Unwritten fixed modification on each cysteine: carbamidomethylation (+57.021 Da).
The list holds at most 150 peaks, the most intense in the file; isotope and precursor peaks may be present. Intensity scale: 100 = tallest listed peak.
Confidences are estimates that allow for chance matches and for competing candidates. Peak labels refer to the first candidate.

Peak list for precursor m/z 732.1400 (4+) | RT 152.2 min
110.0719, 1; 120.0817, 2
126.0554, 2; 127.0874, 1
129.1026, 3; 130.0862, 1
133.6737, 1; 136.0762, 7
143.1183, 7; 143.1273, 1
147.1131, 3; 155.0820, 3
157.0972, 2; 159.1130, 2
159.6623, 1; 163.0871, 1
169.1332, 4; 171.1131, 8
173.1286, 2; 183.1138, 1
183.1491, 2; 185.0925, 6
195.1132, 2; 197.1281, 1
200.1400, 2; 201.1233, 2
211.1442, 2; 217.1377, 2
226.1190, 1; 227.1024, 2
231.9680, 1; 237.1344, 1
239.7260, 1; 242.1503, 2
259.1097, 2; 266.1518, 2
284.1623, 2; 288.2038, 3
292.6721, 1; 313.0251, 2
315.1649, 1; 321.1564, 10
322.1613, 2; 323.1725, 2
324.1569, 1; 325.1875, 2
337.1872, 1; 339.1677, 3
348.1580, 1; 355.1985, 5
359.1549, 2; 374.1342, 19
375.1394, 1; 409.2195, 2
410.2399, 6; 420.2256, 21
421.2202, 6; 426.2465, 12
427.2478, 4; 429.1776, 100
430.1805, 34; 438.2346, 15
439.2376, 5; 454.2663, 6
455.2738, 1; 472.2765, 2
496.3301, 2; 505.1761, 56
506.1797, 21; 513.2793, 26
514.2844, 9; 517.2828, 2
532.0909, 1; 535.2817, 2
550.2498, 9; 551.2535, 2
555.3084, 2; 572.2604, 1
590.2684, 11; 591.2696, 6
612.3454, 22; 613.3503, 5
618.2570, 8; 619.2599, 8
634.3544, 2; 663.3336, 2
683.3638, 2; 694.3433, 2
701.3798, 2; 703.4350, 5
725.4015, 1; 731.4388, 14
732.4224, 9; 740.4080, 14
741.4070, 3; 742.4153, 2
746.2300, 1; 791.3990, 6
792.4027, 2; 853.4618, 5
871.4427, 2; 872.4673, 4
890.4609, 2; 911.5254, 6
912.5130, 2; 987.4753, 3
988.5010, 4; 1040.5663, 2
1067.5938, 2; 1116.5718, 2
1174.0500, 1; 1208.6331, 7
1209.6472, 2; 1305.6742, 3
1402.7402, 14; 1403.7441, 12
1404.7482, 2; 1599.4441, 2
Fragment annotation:
- 426.2465: y4
- 513.2793: y5 +S
- 612.3454: y6 +V
- 740.4080: y7 +Q
- 1208.6331: y11
- 1305.6742: y12 +P
- 1402.7402: y13 +P
- 171.1131: b2 +AV
- 472.2765: b5 +TTV
- 701.3798: b7 +TQ
- 409.2195: y4-NH3
- 355.1985: b4-H2O
- 454.2663: b5-H2O
- 555.3084: b6-H2O
- 683.3638: b7-H2O
- 871.4427: b9-H2O
- 1067.5938: b11-H2O
- 143.1183: a2
- 266.1518: int. PSV-H2O
- 284.1623: int. PSV
- 315.1649: int. QVS
- 324.1569: int. PPE
- 339.1677: int. PGPS
- 438.2346: int. PGPSV
- 550.2498: int. PPPEE
- 663.3336: int. PPPEEL
- 694.3433: int. PPEELQ
- 427.2478: y4+i
- 439.2376: int. PGPSV+i
- 455.2738: b5-H2O+i
- 514.2844: y5+i
- 551.2535: int. PPPEE+i
- 613.3503: y6+i
- 741.4070: y7+i
- 742.4153: y7+2i
- 1403.7441: y13+i
- 1404.7482: y13+2i
Sequence: AVTTVTQSTPVPGPSVPPPEELQVSPGPR isolated at M+1
Match confidence: probable
Mods: none
Formula: C129H210N34O43
Share of listed intensity explained: 31%
Protein match: Host cell factor 1 (HCFC1, P51610)
Protein positions: 1483-1511
Species: Homo sapiens
Observed mass: 2924.531 Da (M+1 peak)
Residues the ladder does not order: A1-V2, T3-V5, T6-Q7, S8-V16, P19-L22, P26-R29

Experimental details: The sample originates from Homo sapiens. Experimental condition: strain: HEK293T; material: cells; method: Q Exactive, data-dependent MS/MS. Proteins were subjected to digestion with trypsin. The experiment used HCD for fragmentation.